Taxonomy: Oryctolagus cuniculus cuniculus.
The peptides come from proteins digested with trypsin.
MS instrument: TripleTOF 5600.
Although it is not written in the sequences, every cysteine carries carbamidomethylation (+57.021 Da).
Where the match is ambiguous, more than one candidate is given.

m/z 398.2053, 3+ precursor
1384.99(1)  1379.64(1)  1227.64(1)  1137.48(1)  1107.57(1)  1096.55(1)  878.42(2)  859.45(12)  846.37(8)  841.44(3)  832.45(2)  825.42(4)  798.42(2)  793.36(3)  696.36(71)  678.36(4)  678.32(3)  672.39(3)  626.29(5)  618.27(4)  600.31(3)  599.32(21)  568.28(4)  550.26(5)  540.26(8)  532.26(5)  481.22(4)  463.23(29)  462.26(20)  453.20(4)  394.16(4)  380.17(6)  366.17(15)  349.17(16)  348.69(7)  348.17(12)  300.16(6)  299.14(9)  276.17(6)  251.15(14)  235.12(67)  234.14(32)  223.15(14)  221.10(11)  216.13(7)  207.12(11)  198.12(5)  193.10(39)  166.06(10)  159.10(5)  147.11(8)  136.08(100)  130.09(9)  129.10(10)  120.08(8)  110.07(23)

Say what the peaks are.
- y1 +K, 147.11
- y2 +S, 234.14
- y3 +D, 349.17
- y4 +I, 462.26
- y5 +H, 599.32
- y5²⁺, 300.16
- y6 +P, 696.36
- y6²⁺, 348.69
- y7 +Y, 859.45
- y9²⁺ +GY, 540.26
- b6²⁺, 366.17
- y1-H2O, 129.10
- y2-H2O, 216.13
- y6-H2O, 678.36
- int(PH-CO), 207.12
- int(PH), 235.12
- int(PHIDS), 550.26
- imm(H), 110.07
- imm(Y), 136.08

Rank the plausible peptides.
LGYYPHIDSK
Match confidence: 99%

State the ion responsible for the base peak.
m/z 136.08 is due to imm(Y), that is, the immonium ion of tyrosine.